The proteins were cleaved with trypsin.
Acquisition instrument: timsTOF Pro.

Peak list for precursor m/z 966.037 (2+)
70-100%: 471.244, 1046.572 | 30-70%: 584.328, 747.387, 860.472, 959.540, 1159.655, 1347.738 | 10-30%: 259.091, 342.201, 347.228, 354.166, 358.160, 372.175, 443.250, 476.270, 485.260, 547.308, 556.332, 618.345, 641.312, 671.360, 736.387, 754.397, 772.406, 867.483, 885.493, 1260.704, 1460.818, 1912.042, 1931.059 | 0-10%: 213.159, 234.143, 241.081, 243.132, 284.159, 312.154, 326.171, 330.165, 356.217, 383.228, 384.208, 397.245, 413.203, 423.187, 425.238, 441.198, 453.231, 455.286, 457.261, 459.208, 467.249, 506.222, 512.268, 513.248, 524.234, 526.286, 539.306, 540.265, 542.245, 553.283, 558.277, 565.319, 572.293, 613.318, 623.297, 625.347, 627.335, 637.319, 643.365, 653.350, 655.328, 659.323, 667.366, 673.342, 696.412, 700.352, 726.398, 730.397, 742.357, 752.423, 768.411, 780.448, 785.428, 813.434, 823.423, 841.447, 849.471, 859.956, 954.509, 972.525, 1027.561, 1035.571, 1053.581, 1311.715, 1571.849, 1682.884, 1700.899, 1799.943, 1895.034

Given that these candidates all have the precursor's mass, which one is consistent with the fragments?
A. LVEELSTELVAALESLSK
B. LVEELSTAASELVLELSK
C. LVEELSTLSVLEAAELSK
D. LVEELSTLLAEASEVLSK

Candidate C.

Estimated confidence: firm
Matched peaks:
y10: 1046.572
b4: 471.244
y8: 860.472
y7: 747.387
b5: 584.328
y13: 1347.738
y9: 959.540
y11: 1159.655
b3: 342.201
y6: 618.345
int EEL: 372.175
y12: 1260.704
b7-H2O: 754.397
b8-H2O: 867.483
a5: 556.332
y4: 476.270
int EE: 259.091
y5: 547.308
int VEE: 358.160
a4: 443.250
b6: 671.360
y3: 347.228
b8: 885.493
int EEL-H2O: 354.166
y14: 1460.818
precursor: 1931.059
b7: 772.406
b2: 213.159
b9-H2O: 954.509
b6-H2O: 653.350
b9: 972.525
b10-H2O: 1053.581
y2: 234.143
int EELS: 459.208
a6: 643.365
b4-H2O: 453.231
int EL: 243.132
y16-H2O: 1700.899
int EE-H2O: 241.081
y16²⁺: 859.956
y15-H2O: 1571.849
int ELS-H2O: 312.154
int ELS: 330.165